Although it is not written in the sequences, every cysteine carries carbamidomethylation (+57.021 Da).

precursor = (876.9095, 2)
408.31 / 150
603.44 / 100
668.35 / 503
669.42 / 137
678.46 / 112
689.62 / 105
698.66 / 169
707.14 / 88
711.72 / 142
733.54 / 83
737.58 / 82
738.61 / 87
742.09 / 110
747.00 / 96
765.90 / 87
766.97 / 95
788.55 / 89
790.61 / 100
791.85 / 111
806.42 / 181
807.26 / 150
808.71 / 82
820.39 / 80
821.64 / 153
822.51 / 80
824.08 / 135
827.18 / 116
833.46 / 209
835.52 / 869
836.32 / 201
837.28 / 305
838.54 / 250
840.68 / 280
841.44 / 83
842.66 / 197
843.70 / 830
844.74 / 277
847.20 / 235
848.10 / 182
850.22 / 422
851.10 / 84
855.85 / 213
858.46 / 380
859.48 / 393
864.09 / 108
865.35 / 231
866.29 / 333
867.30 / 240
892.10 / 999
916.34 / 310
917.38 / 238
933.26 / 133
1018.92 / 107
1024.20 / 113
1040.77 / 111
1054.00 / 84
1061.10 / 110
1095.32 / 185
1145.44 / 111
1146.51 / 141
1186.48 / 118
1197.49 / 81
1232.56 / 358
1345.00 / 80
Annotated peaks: {"603.44": "y5", "916.34": "y8 +PES", "1145.44": "y10 +ND", "1232.56": "y11 +S", "747.00": "y13^2 +M[+15.9949]L", "408.31": "b3 +FIM[+15.9949]", "837.28": "b7", "820.39": "b7-NH3"}
Leading candidate: FIM[+15.9949]LSNDPESNLNDK
Confidence: 0.90
Theoretical neutral mass: 1751.8036 Da; Cleavages seen: 6 of 14; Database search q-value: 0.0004; Observed mass: 1751.804 Da

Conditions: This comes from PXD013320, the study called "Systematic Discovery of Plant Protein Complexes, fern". The sample originates from Ceratopteris richardii. The sample: run type: fraction series; material: frond extract; extract: native extract, size exclusion chromatography. Digestion protease: trypsin. Mass spectrometer: Orbitrap Fusion. Fragment m/z values are accurate only to about 0.5.